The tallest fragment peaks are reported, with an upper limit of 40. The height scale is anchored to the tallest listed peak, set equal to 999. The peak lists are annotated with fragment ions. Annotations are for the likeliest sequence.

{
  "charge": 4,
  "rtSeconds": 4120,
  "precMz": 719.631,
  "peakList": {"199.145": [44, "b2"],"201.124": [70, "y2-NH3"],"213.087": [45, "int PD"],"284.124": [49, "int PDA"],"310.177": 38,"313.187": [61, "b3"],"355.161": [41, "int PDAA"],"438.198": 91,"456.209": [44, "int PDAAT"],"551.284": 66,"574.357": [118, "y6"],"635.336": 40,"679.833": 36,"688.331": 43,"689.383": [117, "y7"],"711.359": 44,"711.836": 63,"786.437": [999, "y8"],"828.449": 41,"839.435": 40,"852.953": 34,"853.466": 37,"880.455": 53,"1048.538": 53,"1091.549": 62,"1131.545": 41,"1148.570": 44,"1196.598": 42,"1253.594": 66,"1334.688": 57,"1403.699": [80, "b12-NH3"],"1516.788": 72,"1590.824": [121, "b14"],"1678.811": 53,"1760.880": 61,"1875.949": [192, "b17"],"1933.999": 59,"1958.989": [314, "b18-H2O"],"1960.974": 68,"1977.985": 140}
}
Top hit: VVNYWLLHNGHSIGIGDTIPDAATIAK
Assignment confidence: 90%
Modified residues: none
Share of listed intensity explained: 61%
From protein: DNA-directed RNA polymerase subunit (SMACR_05005, A0A8S9A4X7)
Residues: 666-692
Taxon: Sordaria macrospora
Order taken from the database: Y4-G14, I15-D17, T18-I19, A22-K27

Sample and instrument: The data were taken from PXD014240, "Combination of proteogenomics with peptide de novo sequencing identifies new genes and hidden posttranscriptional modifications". This one is from Sordaria macrospora. Enzyme: trypsin.